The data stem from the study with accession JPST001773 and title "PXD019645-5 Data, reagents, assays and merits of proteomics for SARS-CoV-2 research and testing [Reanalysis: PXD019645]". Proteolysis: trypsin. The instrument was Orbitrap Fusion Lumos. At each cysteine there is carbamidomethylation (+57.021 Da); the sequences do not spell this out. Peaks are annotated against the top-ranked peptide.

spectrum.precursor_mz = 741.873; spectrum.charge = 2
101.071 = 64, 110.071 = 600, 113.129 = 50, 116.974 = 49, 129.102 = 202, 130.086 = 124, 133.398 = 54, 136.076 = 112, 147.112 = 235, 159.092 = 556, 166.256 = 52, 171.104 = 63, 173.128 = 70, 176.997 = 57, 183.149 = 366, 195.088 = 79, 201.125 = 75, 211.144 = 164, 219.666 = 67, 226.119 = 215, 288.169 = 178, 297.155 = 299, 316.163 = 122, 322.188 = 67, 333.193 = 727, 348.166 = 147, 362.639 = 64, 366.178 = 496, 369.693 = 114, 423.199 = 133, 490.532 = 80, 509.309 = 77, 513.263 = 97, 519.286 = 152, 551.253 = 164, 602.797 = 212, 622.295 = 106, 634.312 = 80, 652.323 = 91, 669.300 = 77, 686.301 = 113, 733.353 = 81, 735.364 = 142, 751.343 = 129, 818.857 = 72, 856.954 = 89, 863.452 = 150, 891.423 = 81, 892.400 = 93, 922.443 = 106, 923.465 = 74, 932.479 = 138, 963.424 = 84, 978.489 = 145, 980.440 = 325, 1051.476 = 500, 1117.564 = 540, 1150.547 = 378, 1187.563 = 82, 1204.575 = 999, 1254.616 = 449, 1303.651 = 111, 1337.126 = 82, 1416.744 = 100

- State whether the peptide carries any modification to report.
  No modifications to list.

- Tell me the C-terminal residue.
  Residue: lysine (K).

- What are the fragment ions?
  y1+ 147.112 | y2+ 333.193 | y9+ 932.479 | y11+ 1117.564 | y12+ 1254.616 | b3+ 366.178 | b4+ 423.199 | b5+ 551.253 | b6+ 622.295 | b7+ 751.343 | b10+ 980.440 | b11+ 1051.476 | b12+ 1150.547 | y1-H2O+ 129.102 | y1-NH3+ 130.086 | y2-NH3+ 316.163 | b3-H2O+ 348.166 | b10-NH3+ 963.424 | a2+ 201.125 | prec-NH3++ 733.353 | internal HG 195.088 | Q immonium 101.071 | H immonium 110.071 | W immonium 159.092

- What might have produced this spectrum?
  1) DLHGQAESAAAVWK: 0.99

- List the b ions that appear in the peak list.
  b3, b4, b5, b6, b7, b10, b11 and b12.

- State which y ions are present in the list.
  y1, y2, y9, y11 and y12.

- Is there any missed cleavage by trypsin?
  Zero.

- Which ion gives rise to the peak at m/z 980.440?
  The ion b10+ gives the peak at m/z 980.440; it corresponds to the first 10 residues (DLHGQAESAA), charge 1+.